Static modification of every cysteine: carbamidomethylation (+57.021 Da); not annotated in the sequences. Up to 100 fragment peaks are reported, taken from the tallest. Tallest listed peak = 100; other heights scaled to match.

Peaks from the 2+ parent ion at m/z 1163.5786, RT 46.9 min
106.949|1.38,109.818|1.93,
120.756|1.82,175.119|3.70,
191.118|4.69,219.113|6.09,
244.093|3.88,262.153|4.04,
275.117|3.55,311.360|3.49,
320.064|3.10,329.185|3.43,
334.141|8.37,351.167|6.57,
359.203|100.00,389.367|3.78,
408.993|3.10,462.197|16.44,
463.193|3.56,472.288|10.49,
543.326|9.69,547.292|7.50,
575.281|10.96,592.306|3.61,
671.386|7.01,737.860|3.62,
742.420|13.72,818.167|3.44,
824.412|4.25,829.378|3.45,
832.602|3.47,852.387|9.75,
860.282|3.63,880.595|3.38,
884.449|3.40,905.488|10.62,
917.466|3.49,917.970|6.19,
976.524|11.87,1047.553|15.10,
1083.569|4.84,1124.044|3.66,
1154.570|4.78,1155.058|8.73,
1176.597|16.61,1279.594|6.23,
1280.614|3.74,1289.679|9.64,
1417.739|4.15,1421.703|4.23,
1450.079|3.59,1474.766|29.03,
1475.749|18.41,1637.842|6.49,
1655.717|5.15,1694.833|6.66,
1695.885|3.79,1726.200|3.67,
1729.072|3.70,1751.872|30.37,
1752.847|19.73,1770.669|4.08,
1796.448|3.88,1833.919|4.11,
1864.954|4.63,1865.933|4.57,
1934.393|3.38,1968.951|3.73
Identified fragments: y(1) +R 175.119, y(2) +S 262.153, y(3) +P 359.203, y(4) +I 472.288, y(5) +A 543.326, y(6) +Q 671.386, y(7) +A 742.420, y(8) +Y 905.488, y(9) +A 976.524, y(10) +A 1047.553, y(11) +E 1176.597, y(12) +L 1289.679, y(13) +Q 1417.739, y(14) +G 1474.766, y(15) +Y 1637.842, y(16) +G 1694.833, y(17) +G 1751.872, y(18) +I 1864.954, b(2) +AF 219.113, b(3) +D 334.141, b(4) +Q 462.197, b(5) +I 575.281, b(8) +GGY 852.387, b(12) 1279.594, a(2) 191.118, precursor-H2O^2+ 1154.570, precursor-NH3^2+ 1155.058, int(DQ) 244.093
Top hit: AFDQIGGYGQLEAAYAQAIPSR 99%
PTMs: none | Formula: C104H156N28O33 | Calculated monoisotopic mass: 2325.1390 Da | Mass error: +1.6 ppm | Matched intensity: 67% | Residues whose order the peaks leave open: A1-F2

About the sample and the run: Sample details: run type: standard. These are HCD spectra. Material: synthetic peptides.